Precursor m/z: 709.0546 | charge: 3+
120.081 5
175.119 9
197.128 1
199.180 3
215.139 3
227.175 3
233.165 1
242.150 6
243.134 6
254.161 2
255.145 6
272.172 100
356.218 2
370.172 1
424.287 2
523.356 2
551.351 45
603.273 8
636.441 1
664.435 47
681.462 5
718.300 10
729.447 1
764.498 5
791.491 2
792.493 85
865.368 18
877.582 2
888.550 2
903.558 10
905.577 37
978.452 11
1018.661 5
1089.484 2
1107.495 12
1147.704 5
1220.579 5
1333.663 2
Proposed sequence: [TMTpro]-FVLQLLELFDSEDPR (prob. 99%)
Monoisotopic mass: 2124.1428 Da; Matched intensity: 96%; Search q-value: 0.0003
Peak assignments: imm. F at 120.08; y1 at 175.12; int. LL-CO at 199.18; int. LE-CO at 215.14; int. LL at 227.18; int. LQ at 242.15; int. LE at 243.13; y2-H2O at 254.16; y2-NH3 at 255.15; y2 at 272.17; int. LLE at 356.22; y3-NH3 at 370.17; a1 at 424.29; a2 at 523.36; b2 at 551.35; y5 at 603.27; a3 at 636.44; b3 at 664.44; y6 at 718.30; a4 at 764.50; b4 at 792.49; y7 at 865.37; a5 at 877.58; b5-NH3 at 888.55; b5 at 905.58; y8 at 978.45; b6 at 1018.66; y9-H2O at 1089.48; y9 at 1107.50; b7 at 1147.70; y10 at 1220.58; y11 at 1333.66

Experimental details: The sample is from Rattus norvegicus. Sample conditions: material: hippocampus; time: young adult (8 weeks old at start); tmt mix: ethanol gavage and water gavage rats; fraction: 19. Digest: trypsin. The data come from Q Exactive HF.